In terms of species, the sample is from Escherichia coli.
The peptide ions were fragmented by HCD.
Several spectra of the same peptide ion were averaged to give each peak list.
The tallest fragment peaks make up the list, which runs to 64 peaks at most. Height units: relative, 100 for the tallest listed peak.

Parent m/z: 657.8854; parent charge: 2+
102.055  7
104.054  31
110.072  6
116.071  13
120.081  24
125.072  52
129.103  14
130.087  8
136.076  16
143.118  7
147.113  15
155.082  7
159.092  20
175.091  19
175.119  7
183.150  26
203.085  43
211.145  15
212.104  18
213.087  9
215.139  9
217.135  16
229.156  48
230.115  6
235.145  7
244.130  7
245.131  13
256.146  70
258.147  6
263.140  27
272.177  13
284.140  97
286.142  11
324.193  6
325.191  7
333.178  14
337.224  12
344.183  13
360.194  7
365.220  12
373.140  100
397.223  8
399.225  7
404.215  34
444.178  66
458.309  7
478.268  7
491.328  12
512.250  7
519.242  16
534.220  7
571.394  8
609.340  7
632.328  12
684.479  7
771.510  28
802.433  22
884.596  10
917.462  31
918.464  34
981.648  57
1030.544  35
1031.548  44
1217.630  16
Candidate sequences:
  MAMPLSLLIGLR (confidence 0.99)
Mods: none | Formula: C59H107N15O14S2 | Calculated monoisotopic mass: 1313.7563 Da | Share of listed intensity explained: 17% | Bonds covered: 8 of 11 | Protein: Lipoprotein-releasing system transmembrane protein LolE (lolE, P75958) | Protein positions: 1-12 | Species: Escherichia coli | Stretches of unproven order: M1-A2, I9-L11
Identified fragments:
104.054 → imm(M)
175.091 → a(2)
175.119 → y(1)
203.085 → b(2)
458.309 → y(4)
491.328 → y(9)++
571.394 → y(5)
684.479 → y(6)
771.510 → y(7)
884.596 → y(8)
981.648 → y(9)